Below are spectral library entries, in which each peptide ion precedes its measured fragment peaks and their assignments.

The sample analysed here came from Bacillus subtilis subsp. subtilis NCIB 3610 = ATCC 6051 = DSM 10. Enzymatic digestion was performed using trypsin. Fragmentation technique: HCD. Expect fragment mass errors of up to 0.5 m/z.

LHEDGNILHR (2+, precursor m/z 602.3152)
207.22 4
213.06 9
215.18 5
221.15 6
223.12 23 a2
226.15 5
228.13 9
231.12 5
234.11 31
235.13 5
239.09 5
244.18 11
249.14 5
251.15 92 b2
252.08 13
258.14 8
259.18 6
260.26 8
262.11 7
267.12 11
268.18 5
276.21 6
295.13 5 y2-NH3
312.17 11 y2
313.17 4
326.10 4
338.19 5
342.05 11
343.01 27
354.11 6
358.24 6
359.23 6
360.08 9
372.22 10
375.14 8
380.18 23 b3
382.06 6
408.29 10 y3-NH3
425.13 9 y3
451.00 4
456.21 8
495.16 5 b4
528.39 6
536.65 7
538.15 7
541.90 16
545.91 100 y9^2+
550.82 34
567.15 7
584.30 21
585.21 22
593.29 24 prec-H2O^2+
594.00 18
666.17 6 b6
709.29 30 y6
710.28 9 y6 M+1
779.38 7 b7
824.36 37 y7
825.37 15 y7 M+1
928.33 5
935.44 6 y8-H2O
936.44 6
953.41 100 y8
954.49 34 y8 M+1
Reliability: almost certain

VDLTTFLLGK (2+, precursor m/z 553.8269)
204.14 19 y2
211.15 42
215.15 45 b2
223.16 8
228.20 6
229.14 8
244.17 13
249.20 6
251.19 6
294.18 11
301.13 6
302.12 8
304.16 7
312.21 14
317.20 21 y3
320.17 9
324.18 7
326.17 24
328.14 16 b3
340.18 100 y6^2+
341.22 9
344.11 16
362.21 9
369.05 7
395.17 8
397.20 12
407.40 15
411.23 9 b4-H2O
412.22 6
413.15 8 y4-NH3
423.20 71
425.21 7
429.05 10 b4
430.21 12 y4
439.15 9
440.17 7
441.18 75
453.20 9
457.18 8
463.21 10
465.12 15
467.14 7
482.25 13
483.25 14
508.25 22
510.24 9
526.31 66
536.23 78
537.17 6
544.90 10 prec-H2O^2+
559.97 6
577.27 16 y5
623.93 6
652.10 6
678.24 39 y6
679.26 10 y6 M+1
705.41 10
748.95 13
779.38 51 y7
780.42 15 y7 M+1
892.42 37 y8
893.43 16 y8 M+1
1007.47 30 y9
1008.63 20 y9 M+1
Reliability: almost certain

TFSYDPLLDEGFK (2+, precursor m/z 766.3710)
221.18 100 a2
222.09 24
223.07 18
227.22 25
235.04 14
243.11 12
244.11 11
249.11 31 b2
251.14 11
256.20 12
258.14 21
261.16 18
276.08 19 y2-H2O
277.17 12
314.24 14
318.13 12 b3-H2O
326.12 12
348.14 11
351.22 12 y3
360.10 16
366.14 14
389.17 16
424.03 11
439.13 11
440.22 17
441.16 17
443.21 13
459.95 24 y8^2+
474.13 12
479.94 39 y4
481.07 15
515.83 32
521.95 11
551.71 15
583.29 12
586.94 12
595.24 13 y5
597.16 16
598.62 16
604.80 11
654.19 13
682.24 12
684.32 12
708.19 12 y6
758.04 21
826.58 18
830.25 19
831.30 22
832.48 16
906.61 45
918.37 33 y8
919.38 51 b8-H2O
959.42 17
1029.41 13
1030.44 15
1031.42 15
1034.46 18 b9-H2O
1042.48 41
1102.57 13
1141.61 20
1142.59 12
1143.56 20
1144.54 15
1197.56 11
Reliability: almost certain

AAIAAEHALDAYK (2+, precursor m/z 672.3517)
201.16 25
209.08 18
211.14 25
255.17 87
256.15 100 b3
260.15 16
272.09 30
284.13 17
285.14 26
288.12 18
300.15 16
303.09 25
310.17 45 y2
314.18 27
327.23 44 b4
338.15 19
341.10 24
381.19 54 y3
385.18 18
395.19 28
409.32 71 y7^2+
413.24 35
414.10 60
432.10 20
437.19 23
444.17 15
445.01 18
456.24 19
480.23 40
496.12 29 y4
508.28 18
509.26 32 y9^2+ or b6-H2O
522.15 20
544.80 62 y10^2+
552.32 38
585.14 18
593.20 24
601.55 50 y11^2+
609.21 39 y5
628.29 39
637.13 52
654.36 29
664.18 25 b7
665.32 26
666.31 21
680.24 63 y6
681.28 19 y6 M+1
696.14 19
708.18 41
713.21 15
735.28 27 b8
779.27 22
784.26 57
817.34 68 y7
818.42 15 y7 M+1
895.40 23
946.35 37 y8
947.32 18 y8 M+1
963.40 34 b10
1017.41 54 y9
1018.35 26 y9 M+1
1034.48 23 b11
1088.49 81 y10
1089.61 29 y10 M+1
Reliability: almost certain

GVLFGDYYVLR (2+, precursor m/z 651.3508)
201.14 6
211.12 7
214.14 5
225.16 14
227.15 12
233.10 34
234.08 6
242.15 8 a3
251.12 6
259.24 6
260.20 6
261.11 18
270.19 36 b3
271.16 6
288.25 9 y2
294.19 14
312.10 16
313.10 6
320.21 7
327.11 5
330.09 5
336.12 5
340.14 9
341.31 6
371.17 6
372.24 7
373.20 5
387.29 7 y3
389.25 7 a4
456.15 13 b5-H2O
508.85 8
521.01 15
522.18 6
538.27 7
550.23 13 y4
551.27 6 y4 M+1
557.39 6
564.06 7
568.24 7
577.09 8
577.83 7
585.26 8
598.12 5
616.20 5
623.23 13 y10^2+
633.21 21
634.35 16
700.20 9
701.22 6
713.26 33 y5
714.36 7 y5 M+1
762.21 10
763.24 5
799.28 10
828.33 15 y6
861.40 6
885.36 100 y7
886.41 23 y7 M+1
928.23 6
1032.49 71 y8
1033.51 32 y8 M+1
1040.57 8
1145.52 16 y9
1146.62 9 y9 M+1
Reliability: almost certain